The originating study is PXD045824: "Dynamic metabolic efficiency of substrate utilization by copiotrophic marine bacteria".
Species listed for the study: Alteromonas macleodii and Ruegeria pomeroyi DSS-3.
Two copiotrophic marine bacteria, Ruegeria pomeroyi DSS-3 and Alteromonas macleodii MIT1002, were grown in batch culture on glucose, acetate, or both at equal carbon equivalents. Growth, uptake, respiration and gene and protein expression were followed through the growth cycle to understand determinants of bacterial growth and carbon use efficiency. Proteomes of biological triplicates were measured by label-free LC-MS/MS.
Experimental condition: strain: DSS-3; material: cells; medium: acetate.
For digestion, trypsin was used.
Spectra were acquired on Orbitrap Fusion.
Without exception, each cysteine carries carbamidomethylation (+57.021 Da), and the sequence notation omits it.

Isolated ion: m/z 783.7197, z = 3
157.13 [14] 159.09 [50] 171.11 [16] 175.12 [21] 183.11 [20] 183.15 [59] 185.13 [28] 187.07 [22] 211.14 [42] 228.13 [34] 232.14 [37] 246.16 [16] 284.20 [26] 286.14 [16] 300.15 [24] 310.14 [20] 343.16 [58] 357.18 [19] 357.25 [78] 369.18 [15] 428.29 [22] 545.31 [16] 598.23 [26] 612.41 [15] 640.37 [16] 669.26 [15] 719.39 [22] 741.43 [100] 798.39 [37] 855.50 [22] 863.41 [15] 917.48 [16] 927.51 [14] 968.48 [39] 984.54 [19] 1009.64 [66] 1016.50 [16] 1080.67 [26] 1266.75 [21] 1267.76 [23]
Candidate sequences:
  LNDAPLTDAGMMIEAGDLAAPIK with a sodium ion in place of a proton (+21.982 Da) (unlocalised) - low, 40%
  another sequence or form - low, 60%
Ions assigned: 228.13 is b(2), 286.14 is int GDL, 300.15 is int DLA, 343.16 is b(3), 357.25 is y(3), 428.29 is y(4), 612.41 is y(6), 855.50 is y(9), 863.41 is y(17)²⁺, 968.48 is y(19)²⁺, 984.54 is y(10)